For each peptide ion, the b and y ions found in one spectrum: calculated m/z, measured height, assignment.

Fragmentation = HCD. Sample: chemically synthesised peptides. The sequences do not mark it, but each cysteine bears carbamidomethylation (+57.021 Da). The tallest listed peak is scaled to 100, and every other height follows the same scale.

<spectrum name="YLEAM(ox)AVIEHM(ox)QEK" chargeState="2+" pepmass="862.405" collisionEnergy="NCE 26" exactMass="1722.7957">
<x>277.155 406.197 624.270 624.292 659.810 724.331 724.831 794.375 817.351 930.435 1100.541 1247.576</x>
<i>23 27 25 25 25 100 29 23 37 77 30 26</i>
<assignment>"b2" "b3" "b5" "y10++" "y11++" "y12++" "b12++" "b7" "y6" "y7" "y9" "y10"</assignment>
</spectrum>

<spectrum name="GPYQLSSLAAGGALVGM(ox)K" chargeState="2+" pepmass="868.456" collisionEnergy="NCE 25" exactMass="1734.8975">
<x>147.113 155.081 294.148 318.145 351.170 446.203 450.238 559.287 563.322 634.359 646.320 691.381 709.887 733.352 748.402 791.419 819.439 839.945 846.436 890.476 917.473 988.510 1003.560 1045.531 1090.593 1102.553 1173.590 1177.625 1286.674 1290.709 1385.742 1418.767 1581.830</x>
<i>6 14 3 16 47 31 18 35 12 5 18 13 3 11 49 1 63 4 16 82 17 14 30 5 45 2 5 100 5 42 15 7 4</i>
<assignment>"y1" "b2" "y2" "b3" "y3" "b4" "y4" "b5" "y5" "y6" "b6" "y7" "y15++" "b7" "y8" "y16++" "y9" "y17++" "b8" "y10" "b9" "b10" "y11" "b11" "y12" "b12" "b13" "y13" "b14" "y14" "b15" "y15" "y16"</assignment>
</spectrum>

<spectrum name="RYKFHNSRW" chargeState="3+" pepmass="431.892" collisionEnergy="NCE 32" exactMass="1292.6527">
<x>205.097 298.171 320.172 350.170 361.198 366.701 423.722 448.230 448.267 467.238 487.751 562.273 569.283 595.335 699.332 732.394 846.401 933.469</x>
<i>3 7 7 27 4 58 10 15 15 5 5 100 6 12 29 3 8 4</i>
<assignment>"y1" "b4++" "b2" "y5++" "y2" "b5++" "b6++" "y3" "b3" "b7++" "y7++" "y4" "y8++" "b4" "y5" "b5" "y6" "b7"</assignment>
</spectrum>

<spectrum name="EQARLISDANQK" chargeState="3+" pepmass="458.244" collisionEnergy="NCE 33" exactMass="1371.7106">
<x>147.113 195.111 230.629 243.127 258.108 275.171 299.669 331.659 356.211 389.214 444.743 457.241 460.251 485.247 522.793 558.312 575.278 598.331 622.341 662.310 711.415 775.394 798.447 888.479 913.474 984.511 1098.554</x>
<i>10 1 1 1 2 12 1 2 1 16 1 1 50 9 7 31 31 11 6 100 2 6 1 2 1 1 1</i>
<assignment>"y1" "y3++" "y4++" "b4++" "b2" "y2" "b5++" "y6++" "b6++" "y3" "y8++" "b8++" "y4" "b4" "y9++" "y10++" "y5" "b5" "y11++" "y6" "b6" "y7" "b7" "y8" "b8" "b9" "b10"</assignment>
</spectrum>

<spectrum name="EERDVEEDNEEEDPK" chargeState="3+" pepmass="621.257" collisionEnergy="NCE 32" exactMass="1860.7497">
<x>147.113 244.166 259.092 265.614 315.148 359.193 379.669 415.194 430.685 488.235 530.221 558.726 617.278 623.247 629.289 746.320 758.332 860.363 887.374 975.390 1002.401 1104.433 1116.444 1245.487</x>
<i>6 100 6 1 1 6 1 3 1 10 9 1 18 3 18 12 20 8 9 7 12 3 4 2</i>
<assignment>"y1" "y2" "b2" "b4++" "b5++" "y3" "b6++" "b3" "y7++" "y4" "b4" "b9++" "y5" "b10++" "b5" "y6" "b6" "y7" "b7" "y8" "b8" "y9" "b9" "b10"</assignment>
</spectrum>